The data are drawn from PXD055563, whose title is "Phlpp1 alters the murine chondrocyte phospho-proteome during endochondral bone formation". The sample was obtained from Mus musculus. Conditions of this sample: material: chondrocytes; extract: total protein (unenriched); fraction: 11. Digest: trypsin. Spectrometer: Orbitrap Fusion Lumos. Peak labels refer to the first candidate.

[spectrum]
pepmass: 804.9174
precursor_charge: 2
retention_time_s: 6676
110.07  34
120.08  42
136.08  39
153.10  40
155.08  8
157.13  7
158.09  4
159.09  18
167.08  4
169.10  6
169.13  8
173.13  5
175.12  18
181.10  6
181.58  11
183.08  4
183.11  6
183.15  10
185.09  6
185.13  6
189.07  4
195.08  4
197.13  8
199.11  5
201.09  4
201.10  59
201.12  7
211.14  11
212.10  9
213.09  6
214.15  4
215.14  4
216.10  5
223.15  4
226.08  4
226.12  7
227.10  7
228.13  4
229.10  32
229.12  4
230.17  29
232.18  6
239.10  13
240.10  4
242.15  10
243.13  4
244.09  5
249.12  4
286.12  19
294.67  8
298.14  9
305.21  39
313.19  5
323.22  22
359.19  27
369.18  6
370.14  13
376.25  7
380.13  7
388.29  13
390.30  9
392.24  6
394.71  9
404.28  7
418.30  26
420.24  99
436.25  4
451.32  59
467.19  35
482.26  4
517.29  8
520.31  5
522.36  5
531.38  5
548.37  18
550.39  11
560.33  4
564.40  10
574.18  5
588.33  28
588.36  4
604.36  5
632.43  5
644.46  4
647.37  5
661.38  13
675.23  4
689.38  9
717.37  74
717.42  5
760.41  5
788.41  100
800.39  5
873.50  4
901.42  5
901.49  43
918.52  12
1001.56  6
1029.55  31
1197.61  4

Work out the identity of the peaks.
239.10 (y2+ +GY), 370.14 (y3+ +M), 467.19 (y4+ +P), 420.24 (b1+ +[TMTpro]-D), 517.29 (b2+ +P), 588.33 (b3+ +A), 717.37 (b4+ +E), 788.41 (b5+ +A), 901.49 (b6+ +L), 1029.55 (b7+ +Q), 392.24 (a1+), 560.33 (a3+), 689.38 (a4+), 760.41 (a5+), 873.50 (a6+), 1001.56 (a7+), 286.12 (internal PMG), 298.14 (internal PAE), 313.19 (internal ALQ), 369.18 (internal PAEA), 482.26 (internal PAEAL), 136.08 (Y immonium), 305.21 (cleaved tag)

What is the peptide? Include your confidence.
[TMTpro]-DPAEALQLPMGY
Probability: 99%

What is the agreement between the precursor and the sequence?
+0.8 ppm, based on a calculated m/z of 804.9168.

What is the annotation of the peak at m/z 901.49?
m/z 901.49 is identified as b6+, representing the first 6 residues (DPAEAL), charge 1+.

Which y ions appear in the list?
y2, y3 and y4.

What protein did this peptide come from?
Phenylalanine--tRNA ligase alpha subunit (Farsa, Q8C0C7), residues 281 to 292.